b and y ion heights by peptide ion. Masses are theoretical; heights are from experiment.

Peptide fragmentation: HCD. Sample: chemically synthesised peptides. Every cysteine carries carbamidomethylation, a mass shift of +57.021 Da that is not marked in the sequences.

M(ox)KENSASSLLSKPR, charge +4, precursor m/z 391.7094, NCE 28
175.1190 15 y1
272.1717 23 y2
276.1376 8 b2
296.5151 3 y8+++
300.6950 12 y5++
357.2371 20 y6++
387.2192 8 y11+++
400.2667 11 y3
400.7531 24 y7++
405.1802 4 b3
444.2691 100 y8++
463.9062 3 b13+++
472.9317 3 y13+++
479.7876 22 y9++
487.2987 77 y4
519.2231 5 b4
523.3036 6 y10++
600.3828 50 y5
606.2552 9 b5
713.4669 10 y6
800.4988 2 y7
887.5309 3 y8

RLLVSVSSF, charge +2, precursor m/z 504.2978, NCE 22
166.0863 86 y1
253.1183 84 y2
270.1924 1 b2
285.1921 1 b5++
334.7263 6 b6++
340.1503 35 y3
378.2423 11 b7++
383.2765 6 b3
421.7584 2 b8++
439.2187 3 y4
482.3449 28 b4
526.2507 8 y5
569.3770 20 b5
625.3192 2 y6
668.4454 100 b6
755.4774 96 b7
842.5094 91 b8

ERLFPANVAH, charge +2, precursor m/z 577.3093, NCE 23
156.0768 100 y1
227.1139 31 y2
286.1510 3 b2
326.1823 5 y3
399.2350 1 b3
414.7218 7 b7++
440.2252 2 y4
464.2560 16 b8++
499.7745 7 b9++
511.2623 1 y5
512.7880 21 y9++
546.3035 11 b4
608.3151 12 y6
643.3562 1 b5
714.3933 3 b6
755.3835 1 y7
828.4363 13 b7
868.4676 3 y8
927.5047 22 b8
998.5418 74 b9

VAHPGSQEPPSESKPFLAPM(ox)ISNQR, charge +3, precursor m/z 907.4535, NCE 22
308.1717 83 b3
431.2160 5 y7++
504.2525 3 y4
608.7833 3 b12++
645.3372 25 y11++
652.2993 6 b13++
677.3365 4 b7
709.3846 5 y12++
716.3468 55 b14++
752.9007 20 y13++
764.8732 4 b15++
806.3792 41 b8
861.4247 53 y7
894.9494 25 b17++
903.4319 7 b9
930.4680 60 b18++
932.4619 22 y8
957.9907 46 y17++
1022.5120 4 y18++
1045.5459 6 y9
1086.5414 4 y19++
1087.5167 5 b11
1109.0541 3 b21++
1130.0574 4 y20++
1158.5681 2 y21++
1192.6143 4 y10
1207.0945 100 y22++
1216.5593 18 b12
1289.6671 51 y11
1303.5913 13 b13
1431.6863 11 b14

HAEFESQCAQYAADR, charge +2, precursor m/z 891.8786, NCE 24
175.1190 27 y1
209.1033 100 b2
290.1459 9 y2
338.1459 36 b3
361.1830 16 y3
432.2201 21 y4
485.2143 27 b4
595.2834 21 y5
614.2569 54 b5
701.2889 15 b6
723.3420 19 y6
787.8306 2 y13++
794.3792 17 y7
823.3492 14 y14++
829.3475 21 b7
954.4098 31 y8
989.3782 14 b8
1060.4153 13 b9
1082.4684 16 y9
1169.5004 60 y10
1188.4739 17 b10
1298.5430 24 y11
1351.5372 9 b11
1422.5743 9 b12
1445.6115 32 y12
1493.6115 2 b13
1574.6541 40 y13
1608.6383 12 b14
1645.6912 11 y14

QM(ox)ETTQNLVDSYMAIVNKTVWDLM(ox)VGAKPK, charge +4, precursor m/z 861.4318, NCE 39
147.1128 32 y1
244.1656 100 y2
276.1013 13 b2
372.2605 29 y3
443.2976 9 y4
500.3191 35 y5
506.1915 17 b4
599.3875 29 y6
607.2392 16 b5
735.2978 43 b6
746.4229 15 y7
849.3407 64 b7
859.5070 14 y8
943.5320 12 y17++
962.4247 13 b8
974.5339 12 y9
1160.6133 23 y10
1259.6816 18 y11
1360.7294 15 y12

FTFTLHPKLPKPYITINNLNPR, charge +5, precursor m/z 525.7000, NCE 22
136.5895 3 y2++
175.1190 6 y1
193.6110 2 y3++
249.1234 21 b2
250.1530 4 y4++
272.1717 48 y2
307.1745 3 y5++
364.1959 2 y6++
386.2146 100 y3
499.2987 16 y4
527.8038 3 y9++
595.6748 13 b15+++
613.3416 9 y5
626.7035 3 y16+++
633.3694 11 b16+++
671.3838 27 b17+++
672.3898 11 y17+++
709.3981 38 b18+++
727.3846 3 y6
842.4847 2 b14++
893.0085 7 b15++
939.5516 7 y16++
941.5163 2 y8
949.5505 8 b16++
1006.5720 11 b17++
1008.0811 6 y17++
1064.6232 2 y18++